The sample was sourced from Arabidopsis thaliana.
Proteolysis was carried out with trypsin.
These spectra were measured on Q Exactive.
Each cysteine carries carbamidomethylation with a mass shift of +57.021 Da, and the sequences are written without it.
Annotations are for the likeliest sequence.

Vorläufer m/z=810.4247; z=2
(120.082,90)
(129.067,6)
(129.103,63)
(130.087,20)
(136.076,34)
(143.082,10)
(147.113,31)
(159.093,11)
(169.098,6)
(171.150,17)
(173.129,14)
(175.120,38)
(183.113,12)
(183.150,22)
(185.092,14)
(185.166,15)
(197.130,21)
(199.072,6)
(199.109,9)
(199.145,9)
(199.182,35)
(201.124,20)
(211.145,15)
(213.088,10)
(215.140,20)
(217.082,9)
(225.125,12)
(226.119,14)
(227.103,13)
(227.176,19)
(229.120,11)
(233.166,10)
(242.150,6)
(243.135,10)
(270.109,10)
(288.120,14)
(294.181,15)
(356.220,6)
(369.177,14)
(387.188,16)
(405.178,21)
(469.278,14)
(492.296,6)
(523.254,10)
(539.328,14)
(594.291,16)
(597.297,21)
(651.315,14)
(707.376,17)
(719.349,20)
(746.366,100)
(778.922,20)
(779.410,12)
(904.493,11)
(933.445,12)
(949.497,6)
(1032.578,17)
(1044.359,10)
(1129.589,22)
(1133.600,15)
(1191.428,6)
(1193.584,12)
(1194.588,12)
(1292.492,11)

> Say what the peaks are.
y1 +K 147.11 | y2 +F 294.18 | y5 +GGD 523.25 | y6 +A 594.29 | y7 +I 707.38 | y9 +EI 949.50 | y11 +PM[Oxidation] 1193.58 | y11++ 597.30 | b2 +IL 227.18 | b3 +E 356.22 | y1-H2O 129.10 | y1-NH3 130.09 | y11-CH4SO 1129.59 | a2 199.18 | int(IAG) 242.15 | imm(F) 120.08 | y11 isotope 1194.59

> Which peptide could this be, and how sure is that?
1. ILEAPM[Oxidation]EIIAGGDFK [0.99]